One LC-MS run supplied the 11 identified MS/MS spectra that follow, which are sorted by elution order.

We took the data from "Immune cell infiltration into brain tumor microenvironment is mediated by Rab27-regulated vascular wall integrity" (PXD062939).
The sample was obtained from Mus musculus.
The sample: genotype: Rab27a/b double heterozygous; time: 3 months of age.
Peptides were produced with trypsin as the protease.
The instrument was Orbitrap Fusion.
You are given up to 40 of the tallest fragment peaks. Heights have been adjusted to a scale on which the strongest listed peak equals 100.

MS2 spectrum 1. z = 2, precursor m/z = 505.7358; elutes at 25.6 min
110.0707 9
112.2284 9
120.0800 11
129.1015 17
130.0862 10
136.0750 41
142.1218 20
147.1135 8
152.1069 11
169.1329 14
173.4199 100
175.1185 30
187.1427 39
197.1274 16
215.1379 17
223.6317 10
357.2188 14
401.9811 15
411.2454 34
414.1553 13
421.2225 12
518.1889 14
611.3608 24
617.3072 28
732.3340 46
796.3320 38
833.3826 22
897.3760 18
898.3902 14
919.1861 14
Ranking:
1) LTDC[+58.0055]VVM[+15.9949]R (confidence 0.90)
Matched peaks: [(175.1185, "y1"), (187.1427, "a2"), (197.1274, "b2-H2O"), (215.1379, "b2"), (421.2225, "y3"), (617.3072, "y5-CH4SO"), (732.3340, "y6-CH4SO"), (796.3320, "y6"), (833.3826, "y7-CH4SO"), (897.3760, "y7")]

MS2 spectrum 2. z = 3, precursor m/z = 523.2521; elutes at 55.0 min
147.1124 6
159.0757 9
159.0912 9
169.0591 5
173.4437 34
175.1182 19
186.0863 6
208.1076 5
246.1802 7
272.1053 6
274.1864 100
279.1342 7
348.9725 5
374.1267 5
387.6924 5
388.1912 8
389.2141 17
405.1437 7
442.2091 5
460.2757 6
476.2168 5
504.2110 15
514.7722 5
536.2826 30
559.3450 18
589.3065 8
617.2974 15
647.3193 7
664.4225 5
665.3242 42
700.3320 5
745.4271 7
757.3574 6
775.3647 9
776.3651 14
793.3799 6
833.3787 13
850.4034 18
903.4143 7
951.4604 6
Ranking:
1) C[+58.0055]KDVLTGQEFDVR (confidence 0.90)
Protein's organism: Mus musculus
Matched peaks: [(159.0757, "int. TG"), (175.1182, "y1"), (186.0863, "int. GQ"), (272.1053, "b2-H2O"), (274.1864, "y2"), (389.2141, "y3"), (405.1437, "b3"), (476.2168, "a4"), (504.2110, "b4"), (536.2826, "y4"), (617.2974, "b5"), (647.3193, "y5-H2O"), (665.3242, "y5"), (700.3320, "b6-H2O"), (757.3574, "b7-H2O"), (775.3647, "b7"), (776.3651, "y6-NH3"), (793.3799, "y6"), (833.3787, "y7-NH3"), (850.4034, "y7"), (903.4143, "b8"), (951.4604, "y8")]

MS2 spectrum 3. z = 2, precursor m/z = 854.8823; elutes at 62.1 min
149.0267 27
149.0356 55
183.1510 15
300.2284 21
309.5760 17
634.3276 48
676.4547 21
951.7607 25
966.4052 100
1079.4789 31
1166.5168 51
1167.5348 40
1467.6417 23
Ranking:
1) AGIDGESIGNC[+58.0055]PFSQR (confidence 0.90)
Protein's organism: Mus musculus
Matched peaks: [(634.3276, "y5"), (966.4052, "y8"), (1079.4789, "y9"), (1166.5168, "y10")]

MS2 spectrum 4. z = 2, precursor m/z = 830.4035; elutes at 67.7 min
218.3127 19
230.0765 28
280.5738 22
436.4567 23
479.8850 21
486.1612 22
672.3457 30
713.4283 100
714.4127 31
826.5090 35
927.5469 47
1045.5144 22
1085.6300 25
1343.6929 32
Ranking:
1) NDSPC[+58.0055]GTTIGPILASR (confidence 0.90)
Matched peaks: [(230.0765, "b2"), (672.3457, "y13++"), (713.4283, "y7"), (826.5090, "y8"), (927.5469, "y9"), (1085.6300, "y11"), (1343.6929, "y13")]

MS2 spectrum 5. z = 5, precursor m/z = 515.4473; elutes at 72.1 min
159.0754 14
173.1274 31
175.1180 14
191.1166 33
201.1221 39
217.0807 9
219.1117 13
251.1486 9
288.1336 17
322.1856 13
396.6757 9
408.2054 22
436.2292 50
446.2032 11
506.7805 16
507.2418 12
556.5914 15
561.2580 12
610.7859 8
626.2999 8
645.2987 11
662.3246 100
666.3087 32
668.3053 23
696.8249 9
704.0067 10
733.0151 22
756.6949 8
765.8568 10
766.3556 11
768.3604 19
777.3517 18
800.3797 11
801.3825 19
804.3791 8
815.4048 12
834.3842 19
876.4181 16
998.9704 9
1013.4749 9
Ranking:
1) GTFASLSELHC[+58.0055]DKLHVDPENFR (confidence 0.90)
Matched peaks: [(159.0754, "b2"), (173.1274, "int. SL-CO"), (175.1180, "y1"), (191.1166, "int. FA-CO"), (201.1221, "int. SL"), (217.0807, "int. SE"), (219.1117, "int. FA"), (251.1486, "int. LH"), (288.1336, "b3-H2O"), (322.1856, "y2"), (436.2292, "y3"), (446.2032, "b5-H2O"), (507.2418, "y8++"), (556.5914, "y13+++"), (645.2987, "y5-NH3"), (662.3246, "y5"), (666.3087, "y16+++"), (704.0067, "y17+++"), (733.0151, "y18+++"), (756.6949, "y19+++"), (765.8568, "y12++"), (766.3556, "y12++ 13C"), (777.3517, "y6"), (800.3797, "b21+++"), (834.3842, "y13++"), (876.4181, "y7"), (998.9704, "y16++"), (1013.4749, "y8")]

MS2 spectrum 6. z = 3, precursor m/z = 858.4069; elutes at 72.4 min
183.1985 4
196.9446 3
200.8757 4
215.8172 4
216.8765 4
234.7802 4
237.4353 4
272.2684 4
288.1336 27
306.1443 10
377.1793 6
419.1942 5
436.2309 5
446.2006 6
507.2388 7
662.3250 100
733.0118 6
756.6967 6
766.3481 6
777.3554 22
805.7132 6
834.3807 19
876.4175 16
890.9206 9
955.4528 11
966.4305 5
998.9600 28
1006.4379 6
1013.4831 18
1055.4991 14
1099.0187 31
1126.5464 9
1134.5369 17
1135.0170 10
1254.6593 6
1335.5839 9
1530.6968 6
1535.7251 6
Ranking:
1) GTFASLSELHC[+58.0055]DKLHVDPENFR (confidence 0.90)
Matched peaks: [(288.1336, "b3-H2O"), (306.1443, "b3"), (377.1793, "b4"), (436.2309, "y3"), (446.2006, "b5-H2O"), (507.2388, "y8++"), (662.3250, "y5"), (756.6967, "y19+++"), (777.3554, "y6"), (805.7132, "y20+++"), (834.3807, "y13++"), (876.4175, "y7"), (890.9206, "y14++"), (955.4528, "y15++"), (998.9600, "y16++"), (1013.4831, "y8"), (1055.4991, "y17++"), (1099.0187, "y18++"), (1126.5464, "y9"), (1134.5369, "y19++"), (1254.6593, "y10"), (1530.6968, "y12")]

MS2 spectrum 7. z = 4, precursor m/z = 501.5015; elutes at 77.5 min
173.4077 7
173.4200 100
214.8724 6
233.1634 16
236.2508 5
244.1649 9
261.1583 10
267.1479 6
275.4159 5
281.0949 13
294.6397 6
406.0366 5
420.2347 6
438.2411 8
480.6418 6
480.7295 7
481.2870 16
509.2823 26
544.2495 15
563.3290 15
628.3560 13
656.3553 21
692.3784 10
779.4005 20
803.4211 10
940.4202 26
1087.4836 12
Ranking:
1) RPPSAFFLFC[+58.0055]SEYRPK (confidence 0.90)
Protein's organism: Mus musculus
Matched peaks: [(233.1634, "int. FL-CO"), (244.1649, "y2"), (261.1583, "int. FL"), (420.2347, "b4-H2O"), (438.2411, "b4"), (481.2870, "a5"), (509.2823, "b5"), (544.2495, "y8++"), (563.3290, "y4"), (628.3560, "a6"), (656.3553, "b6"), (692.3784, "y5"), (779.4005, "y6"), (803.4211, "b7"), (940.4202, "y7"), (1087.4836, "y8")]

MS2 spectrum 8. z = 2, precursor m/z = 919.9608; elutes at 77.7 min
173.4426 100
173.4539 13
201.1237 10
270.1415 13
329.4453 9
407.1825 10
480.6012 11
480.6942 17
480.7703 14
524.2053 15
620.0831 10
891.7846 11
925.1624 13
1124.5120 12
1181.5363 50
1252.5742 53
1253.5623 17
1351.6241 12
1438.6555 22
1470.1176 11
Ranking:
1) SISISVAGGGGGFGAAGGFGGR (confidence 0.90)
Formula: C79H123N25O26 | Calculated monoisotopic mass: 1837.9071 Da | Mass error: -0.0 ppm | Share of listed intensity explained: 41% | Protein's organism: Homo sapiens
Matched peaks: [(201.1237, "b2"), (270.1415, "b3-H2O"), (1124.5120, "y14"), (1181.5363, "y15"), (1252.5742, "y16"), (1351.6241, "y17"), (1438.6555, "y18")]

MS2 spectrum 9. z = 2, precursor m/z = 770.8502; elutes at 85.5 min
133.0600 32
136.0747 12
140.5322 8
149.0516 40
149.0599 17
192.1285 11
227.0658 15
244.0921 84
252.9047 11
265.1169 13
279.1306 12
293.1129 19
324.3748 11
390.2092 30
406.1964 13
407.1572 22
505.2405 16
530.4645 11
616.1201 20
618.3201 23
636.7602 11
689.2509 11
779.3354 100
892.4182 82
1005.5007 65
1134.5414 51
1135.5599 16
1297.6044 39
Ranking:
1) DQYELLC[+58.0055]LDNTR (confidence 0.90)
Protein's organism: Mus musculus
Matched peaks: [(136.0747, "Imm-Y"), (227.0658, "b2-NH3"), (244.0921, "b2"), (265.1169, "int. YE-CO"), (293.1129, "int. YE"), (390.2092, "y3"), (406.1964, "int. YEL"), (407.1572, "b3"), (505.2405, "y4"), (618.3201, "y5"), (779.3354, "y6"), (892.4182, "y7"), (1005.5007, "y8"), (1134.5414, "y9"), (1297.6044, "y10")]

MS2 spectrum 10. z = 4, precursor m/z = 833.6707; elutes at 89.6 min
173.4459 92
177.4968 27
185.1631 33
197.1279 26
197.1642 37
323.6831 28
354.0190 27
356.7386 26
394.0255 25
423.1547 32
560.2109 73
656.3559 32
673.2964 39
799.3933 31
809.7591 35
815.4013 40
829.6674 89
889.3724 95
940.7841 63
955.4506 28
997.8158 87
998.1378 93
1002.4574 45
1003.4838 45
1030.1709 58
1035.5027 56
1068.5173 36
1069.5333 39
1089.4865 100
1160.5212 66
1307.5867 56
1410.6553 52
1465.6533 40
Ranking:
1) KVITAFNDGLNHLDSLKGTFASLSELHC[+58.0055]DK (confidence 0.90)
Matched peaks: [(423.1547, "y3"), (560.2109, "y4"), (673.2964, "y5"), (889.3724, "y7"), (997.8158, "y27+++"), (1002.4574, "y8"), (1035.5027, "y28+++"), (1068.5173, "y29+++"), (1089.4865, "y9"), (1160.5212, "y10"), (1307.5867, "y11"), (1465.6533, "y13")]

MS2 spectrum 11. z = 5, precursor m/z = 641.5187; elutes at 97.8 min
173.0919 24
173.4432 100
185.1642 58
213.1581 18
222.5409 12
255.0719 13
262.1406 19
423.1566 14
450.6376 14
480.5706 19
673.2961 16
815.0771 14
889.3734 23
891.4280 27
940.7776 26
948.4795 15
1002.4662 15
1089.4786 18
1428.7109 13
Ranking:
1) VITAFNDGLNHLDSLKGTFASLSELHC[+58.0055]DK (confidence 0.90)
Matched peaks: [(173.0919, "int. TA"), (185.1642, "a2"), (213.1581, "b2"), (262.1406, "y2"), (423.1566, "y3"), (673.2961, "y5"), (815.0771, "y22+++"), (889.3734, "y7"), (891.4280, "y24+++"), (1002.4662, "y8"), (1089.4786, "y9")]